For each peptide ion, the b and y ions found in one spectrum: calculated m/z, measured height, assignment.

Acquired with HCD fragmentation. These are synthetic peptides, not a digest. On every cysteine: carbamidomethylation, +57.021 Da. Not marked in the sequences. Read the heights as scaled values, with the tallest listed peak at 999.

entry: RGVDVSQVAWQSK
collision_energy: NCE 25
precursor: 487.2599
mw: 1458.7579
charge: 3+
peak_mz: [147.113, 234.145, 264.150, 307.666, 310.164, 359.698, 362.203, 371.696, 421.230, 428.225, 456.749, 527.294, 548.283, 614.326, 619.320, 718.388, 742.384, 841.453, 846.447, 912.490, 933.479]
rel: [30, 80, 30, 90, 70, 60, 90, 50, 80, 380, 30, 569, 410, 240, 999, 539, 769, 100, 110, 50, 30]
ann: ["y(1)", "y(2)", "b(5)(2+)", "b(6)(2+)", "y(5)(2+)", "y(6)(2+)", "y(3)", "b(7)(2+)", "b(8)(2+)", "b(4)", "b(9)(2+)", "b(5)", "y(4)", "b(6)", "y(5)", "y(6)", "b(7)", "b(8)", "y(7)", "b(9)", "y(8)"]

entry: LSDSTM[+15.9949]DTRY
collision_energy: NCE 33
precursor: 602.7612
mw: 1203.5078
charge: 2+
peak_mz: [182.081, 201.123, 316.150, 338.182, 351.150, 401.674, 403.182, 439.230, 445.190, 502.703, 504.230, 512.224, 546.219, 554.257, 701.292, 766.292, 802.340, 889.372, 1004.399, 1091.431]
rel: [50, 460, 170, 150, 20, 150, 50, 999, 50, 10, 20, 20, 40, 460, 519, 10, 490, 699, 879, 909]
ann: ["y(1)", "b(2)", "b(3)", "y(2)", "y(5)(2+)", "y(6)(2+)", "b(4)", "y(3)", "y(7)(2+)", "y(8)(2+)", "b(5)", "b(9)(2+)", "y(9)(2+)", "y(4)", "y(5)", "b(7)", "y(6)", "y(7)", "y(8)", "y(9)"]

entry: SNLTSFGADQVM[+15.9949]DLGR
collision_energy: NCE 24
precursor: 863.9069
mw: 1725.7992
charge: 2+
peak_mz: [175.119, 202.082, 232.140, 315.166, 345.224, 416.214, 460.251, 503.246, 539.253, 607.287, 612.788, 650.314, 656.304, 706.355, 706.827, 707.336, 763.369, 778.373, 820.391, 834.414, 893.400, 949.441, 1020.478, 1021.458, 1077.499, 1120.527, 1224.568, 1267.562, 1311.600, 1382.589, 1412.647, 1495.673, 1525.732]
rel: [40, 450, 250, 320, 100, 280, 130, 80, 10, 230, 100, 100, 90, 140, 160, 120, 140, 50, 20, 150, 30, 350, 230, 90, 999, 40, 470, 20, 569, 20, 300, 30, 30]
ann: ["y(1)", "b(2)", "y(2)", "b(3)", "y(3)", "b(4)", "y(4)", "b(5)", "y(10)(2+)", "y(5)", "y(11)(2+)", "b(6)", "y(12)(2+)", "y(6)", "y(13)(2+)", "b(7)", "y(14)(2+)", "b(8)", "y(15)(2+)", "y(7)", "b(9)", "y(8)", "y(9)", "b(10)", "y(10)", "b(11)", "y(11)", "b(12)", "y(12)", "b(13)", "y(13)", "b(14)", "y(14)"]

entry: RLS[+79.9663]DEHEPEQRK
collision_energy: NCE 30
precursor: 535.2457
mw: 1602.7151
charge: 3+
peak_mz: [329.188, 393.709, 409.663, 431.272, 462.238, 474.185, 526.760, 552.218, 584.273, 657.368, 681.260, 786.410, 818.319]
rel: [330, 50, 300, 100, 130, 270, 270, 170, 90, 999, 70, 150, 60]
ann: ["y(5)(2+)", "y(6)(2+)", "b(6)(2+)", "y(3)", "y(7)(2+)", "b(7)(2+)", "y(8)(2+)", "b(4)", "y(9)(2+)", "y(5)", "b(5)", "y(6)", "b(6)"]

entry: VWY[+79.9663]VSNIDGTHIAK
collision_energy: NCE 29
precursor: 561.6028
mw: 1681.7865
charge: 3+
peak_mz: [147.113, 218.150, 286.155, 313.685, 371.198, 427.740, 468.293, 528.278, 529.185, 626.362, 628.253, 699.327, 741.389, 792.366, 829.328, 854.473, 968.516, 1055.548]
rel: [160, 180, 260, 60, 130, 60, 150, 80, 529, 440, 380, 180, 999, 180, 240, 140, 130, 140]
ann: ["y(1)", "y(2)", "b(2)", "y(6)(2+)", "y(7)(2+)", "y(8)(2+)", "y(4)", "y(10)(2+)", "b(3)", "y(6)", "b(4)", "y(12)(2+)", "y(7)", "y(13)(2+)", "b(6)", "y(8)", "y(9)", "y(10)"]

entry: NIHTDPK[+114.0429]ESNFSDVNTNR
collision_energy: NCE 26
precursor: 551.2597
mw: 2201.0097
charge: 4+
peak_mz: [175.119, 228.134, 252.630, 289.162, 302.164, 359.678, 365.193, 390.210, 460.733, 466.241, 476.728, 504.252, 525.254, 533.906, 568.770, 581.268, 603.321, 625.792, 678.321, 699.326, 718.348, 742.842, 800.355, 805.380, 849.890, 1049.501]
rel: [30, 40, 50, 80, 40, 40, 60, 330, 70, 50, 20, 999, 70, 30, 60, 370, 160, 120, 50, 210, 280, 70, 869, 90, 80, 30]
ann: ["y(1)", "b(2)", "y(4)(2+)", "y(2)", "y(5)(2+)", "y(6)(2+)", "b(3)", "y(3)", "b(7)(2+)", "b(4)", "y(8)(2+)", "y(4)", "b(8)(2+)", "b(13)(3+)", "b(9)(2+)", "b(5)", "y(5)", "b(10)(2+)", "b(6)", "b(11)(2+)", "y(6)", "b(12)(2+)", "b(13)(2+)", "y(7)", "b(14)(2+)", "b(8)"]